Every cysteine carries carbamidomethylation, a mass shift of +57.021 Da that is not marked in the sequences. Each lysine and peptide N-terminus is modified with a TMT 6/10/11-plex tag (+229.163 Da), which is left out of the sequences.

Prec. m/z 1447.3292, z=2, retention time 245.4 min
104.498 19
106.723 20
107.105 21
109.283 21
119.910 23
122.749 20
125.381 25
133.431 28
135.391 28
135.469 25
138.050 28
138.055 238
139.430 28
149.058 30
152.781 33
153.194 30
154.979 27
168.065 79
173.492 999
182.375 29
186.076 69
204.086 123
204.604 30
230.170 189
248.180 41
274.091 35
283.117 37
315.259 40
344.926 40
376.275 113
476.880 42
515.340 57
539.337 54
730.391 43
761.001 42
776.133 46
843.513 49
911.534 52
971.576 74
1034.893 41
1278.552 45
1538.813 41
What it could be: {"ITALQSAGVVVSMSPAQLGTTIYK": 0.90}
Mods: only the fixed ones
Formula: C124[13C]8H223N29[15N]2O38S
Theoretical neutral mass: 2892.6400 Da
Precursor mass error: +1.3 ppm
Cleavages seen: 6 of 23
Source protein: Succinate--CoA ligase [ADP/GDP-forming] subunit alpha, mitochondrial (SUCLG1, O19069)
Protein positions: 315-338
Organism: Sus scrofa
Fragment matches:
230.170  intact tag
315.259  a_1
376.275  y_1
515.340  b_3
539.337  y_2
843.513  b_6
911.534  y_6
971.576  b_8

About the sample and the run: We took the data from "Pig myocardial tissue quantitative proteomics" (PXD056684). The sample comes from Sus scrofa domesticus. Proteins were proteolysed with trypsin. Fragmentation: HCD; instrument: Orbitrap Fusion.